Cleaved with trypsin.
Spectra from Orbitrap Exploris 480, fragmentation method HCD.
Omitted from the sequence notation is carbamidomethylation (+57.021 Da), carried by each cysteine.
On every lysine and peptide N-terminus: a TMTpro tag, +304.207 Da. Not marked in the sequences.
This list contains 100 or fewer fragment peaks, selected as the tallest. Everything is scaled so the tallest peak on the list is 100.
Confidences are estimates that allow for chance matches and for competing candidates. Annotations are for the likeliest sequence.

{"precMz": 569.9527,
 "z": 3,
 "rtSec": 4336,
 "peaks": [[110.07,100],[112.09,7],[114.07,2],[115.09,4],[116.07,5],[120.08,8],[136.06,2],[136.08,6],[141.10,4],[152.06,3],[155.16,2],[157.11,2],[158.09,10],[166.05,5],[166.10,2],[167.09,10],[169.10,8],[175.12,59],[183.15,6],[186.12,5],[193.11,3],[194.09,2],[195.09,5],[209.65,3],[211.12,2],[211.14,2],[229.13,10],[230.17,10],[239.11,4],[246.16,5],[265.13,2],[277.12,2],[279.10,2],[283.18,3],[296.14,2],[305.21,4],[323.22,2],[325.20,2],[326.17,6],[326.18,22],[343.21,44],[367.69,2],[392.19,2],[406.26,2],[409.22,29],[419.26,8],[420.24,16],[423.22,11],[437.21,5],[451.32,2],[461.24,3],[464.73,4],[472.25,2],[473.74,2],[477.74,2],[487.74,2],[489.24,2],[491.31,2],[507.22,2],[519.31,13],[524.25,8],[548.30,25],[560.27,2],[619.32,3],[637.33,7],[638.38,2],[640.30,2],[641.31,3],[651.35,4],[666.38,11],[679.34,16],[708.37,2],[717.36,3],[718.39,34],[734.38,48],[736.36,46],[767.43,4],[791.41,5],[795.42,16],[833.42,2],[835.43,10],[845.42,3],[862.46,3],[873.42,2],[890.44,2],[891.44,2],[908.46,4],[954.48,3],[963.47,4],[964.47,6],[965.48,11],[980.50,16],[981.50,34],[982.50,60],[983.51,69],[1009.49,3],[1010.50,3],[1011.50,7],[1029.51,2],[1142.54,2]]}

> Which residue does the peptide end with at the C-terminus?
R, that is, arginine.

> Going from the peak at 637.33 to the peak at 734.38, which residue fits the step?
The spacing comes out at 97.05. That corresponds to proline (P), residue mass 97.05.

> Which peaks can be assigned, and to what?
175.12 y1 +R; 246.16 y2 +A; 409.22 y3 +Y; 524.25 y4 +D; 637.33 y5 +L; 734.38 y6 +P; 367.69 y6²⁺; 835.43 y7 +T; 1029.51 y9 +GH; 419.26 b1 +N; 548.30 b2 +E; 679.34 b3 +M; 736.36 b4 +G; 873.42 b5 +H; 437.21 b5²⁺; 487.74 b6²⁺ +T; 157.11 y1-H2O; 158.09 y1-NH3; 229.13 y2-NH3; 392.19 y3-NH3; 507.22 y4-NH3; 619.32 y5-H2O; 717.36 y6-NH3; 954.48 y8-H2O; 477.74 y8-H2O²⁺; 1011.50 y9-H2O; 1142.54 y10-H2O; 641.31 b9-H2O²⁺; 651.35 a3; 708.37 a4; 167.09 int. GH-CO; 183.15 int. PL-CO; 195.09 int. GH; 211.12 int. HT-CO; 211.14 int. PL; 239.11 int. HT; 279.10 int. DY; 296.14 int. GHT; 326.17 int. PLD; 489.24 int. PLDY; 560.27 int. PLDYA; 110.07 imm. H; 112.09 imm. R-NH3; 136.08 imm. Y; 305.21 intact tag

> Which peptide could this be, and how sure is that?
NEMGHTPLDYAR - 0.99
Likely also present: DVFEPAR, charge 2, m/z 569.31; its peaks: 343.21 y3; 472.25 y4; 519.31 b2; 666.38 b3; 718.39 y6; 795.42 b4